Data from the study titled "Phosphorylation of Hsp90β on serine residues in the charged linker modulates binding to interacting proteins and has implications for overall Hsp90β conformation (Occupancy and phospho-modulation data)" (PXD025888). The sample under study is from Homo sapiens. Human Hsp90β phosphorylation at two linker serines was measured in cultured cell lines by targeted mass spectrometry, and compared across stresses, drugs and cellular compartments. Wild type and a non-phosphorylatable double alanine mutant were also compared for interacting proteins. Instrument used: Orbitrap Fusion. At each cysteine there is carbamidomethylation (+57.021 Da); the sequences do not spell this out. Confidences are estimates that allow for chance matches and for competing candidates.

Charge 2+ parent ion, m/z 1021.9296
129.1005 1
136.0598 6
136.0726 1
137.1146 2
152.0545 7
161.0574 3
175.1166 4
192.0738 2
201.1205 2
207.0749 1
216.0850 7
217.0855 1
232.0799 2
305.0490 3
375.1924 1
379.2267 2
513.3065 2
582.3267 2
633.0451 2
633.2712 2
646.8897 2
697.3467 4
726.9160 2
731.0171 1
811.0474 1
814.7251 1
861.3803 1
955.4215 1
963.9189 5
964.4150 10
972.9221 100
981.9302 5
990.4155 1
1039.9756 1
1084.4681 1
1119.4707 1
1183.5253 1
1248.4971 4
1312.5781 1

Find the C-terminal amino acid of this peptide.
Arginine (R)

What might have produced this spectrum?
RSVAVS[+79.9663]DEEEVEEEAER (confidence 95%)

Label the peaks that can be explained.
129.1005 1 ?
136.0598 6 ?
136.0726 1 ?
137.1146 2 ?
152.0545 7 ?
161.0574 3 ?
175.1166 4 y1
192.0738 2 ?
201.1205 2 ?
207.0749 1 ?
216.0850 7 ?
217.0855 1 ?
232.0799 2 ?
305.0490 3 ?
375.1924 1 y3
379.2267 2 ?
513.3065 2 b5
582.3267 2 b6-H3PO4
633.0451 2 ?
633.2712 2 y5
646.8897 2 ?
697.3467 4 b7-H3PO4
726.9160 2 ?
731.0171 1 ?
811.0474 1 ?
814.7251 1 ?
861.3803 1 y7
955.4215 1 b9-H3PO4
963.9189 5 ?
964.4150 10 ?
972.9221 100 precursor-H3PO4 2+
981.9302 5 ?
990.4155 1 y8
1039.9756 1 ?
1084.4681 1 b10-H3PO4
1119.4707 1 y9
1183.5253 1 b11-H3PO4
1248.4971 4 y10
1312.5781 1 b12-H3PO4

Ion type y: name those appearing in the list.
y1, y3, y5, y7, y8, y9 and y10.

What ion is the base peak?
m/z 972.9221 represents precursor-H3PO4 2+, namely the whole peptide after loss of phosphoric acid.

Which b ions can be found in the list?
b5.